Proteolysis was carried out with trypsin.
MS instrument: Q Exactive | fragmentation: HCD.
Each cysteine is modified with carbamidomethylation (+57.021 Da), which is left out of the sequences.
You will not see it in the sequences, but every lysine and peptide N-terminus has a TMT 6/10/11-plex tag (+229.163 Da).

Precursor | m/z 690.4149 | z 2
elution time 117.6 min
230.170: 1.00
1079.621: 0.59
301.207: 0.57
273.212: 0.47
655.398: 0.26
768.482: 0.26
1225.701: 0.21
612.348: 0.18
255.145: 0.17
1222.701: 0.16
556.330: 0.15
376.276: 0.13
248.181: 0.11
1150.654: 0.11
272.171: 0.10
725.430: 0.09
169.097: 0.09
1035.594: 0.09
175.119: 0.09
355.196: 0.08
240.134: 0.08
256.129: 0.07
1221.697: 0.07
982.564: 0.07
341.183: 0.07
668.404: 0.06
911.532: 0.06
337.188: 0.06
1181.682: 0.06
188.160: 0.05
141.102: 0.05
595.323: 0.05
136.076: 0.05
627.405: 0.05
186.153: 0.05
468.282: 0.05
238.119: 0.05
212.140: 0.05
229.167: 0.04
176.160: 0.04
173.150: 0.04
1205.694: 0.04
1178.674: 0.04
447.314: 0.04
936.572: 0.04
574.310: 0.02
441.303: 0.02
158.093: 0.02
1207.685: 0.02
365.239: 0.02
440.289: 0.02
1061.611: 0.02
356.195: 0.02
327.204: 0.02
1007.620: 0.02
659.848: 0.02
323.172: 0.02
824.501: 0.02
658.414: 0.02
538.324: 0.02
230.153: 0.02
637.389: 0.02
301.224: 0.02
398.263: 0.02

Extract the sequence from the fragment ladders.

The precursor appears at m/z 690.4149 with charge 2+; its neutral mass is 1378.815 Da.

y ions, from the C-terminus, starting at water plus a proton (19.018):
y1 175.119: +156.101 = R
y2 272.171: +97.052 = P
y? 612.348: +340.177 = residues not identified by this step
y? 725.430: +113.082 = L/I
y? 824.501: +99.071 = V
y? 911.532: +87.031 = S
y? 982.564: +71.032 = A
y? 1079.621: +97.057 = P
Step from the final y ion to the whole peptide (MH+): 300.20 = A with the terminal +229.16

The b ions, taken from the N-terminus, build up from a proton (1.007):
b1 301.207: +300.200 = A with the terminal +229.16
b2 398.263: +97.056 = P
b4 556.330: +158.067 = possibly A + S, or G + T (order not shown)
b5 655.398: +99.068 = V
b6 768.482: +113.084 = L/I
b8 936.572: +168.090 = possibly A + P (order not shown)

Between the cleavages of b 936.572 and y 272.171, by the precursor mass: 172.09 = possibly A + T (order not shown)

Reading, N- to C-terminus: APASVL{168.090}{172.09}PR (unresolved stretches are given as masses). I and L are not distinguished.

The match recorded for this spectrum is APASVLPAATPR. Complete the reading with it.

Gap 168.090 -> PA (168.090)
Gap 172.09 -> AT (172.085)
The peptide's calculated mass is 1378.814 Da.

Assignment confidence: secure
Interpreted peaks: {"175.119": "y1", "272.171": "y2", "612.348": "y6", "725.430": "y7", "824.501": "y8", "911.532": "y9", "982.564": "y10", "1079.621": "y11", "301.207": "b1", "398.263": "b2", "556.330": "b4", "655.398": "b5", "768.482": "b6", "936.572": "b8", "158.093": "y1-NH3", "255.145": "y2-NH3", "356.195": "y3-NH3", "595.323": "y6-NH3", "1061.611": "y11-H2O", "538.324": "b4-H2O", "637.389": "b5-H2O", "273.212": "a1", "441.303": "a3", "627.405": "a5", "141.102": "int. PA-CO", "169.097": "int. PA", "238.119": "int. PAS-H2O", "240.134": "int. PAA", "256.129": "int. PAS", "341.183": "int. PAAT", "355.196": "int. PASV", "468.282": "int. PASVL", "230.170": "tag ion"}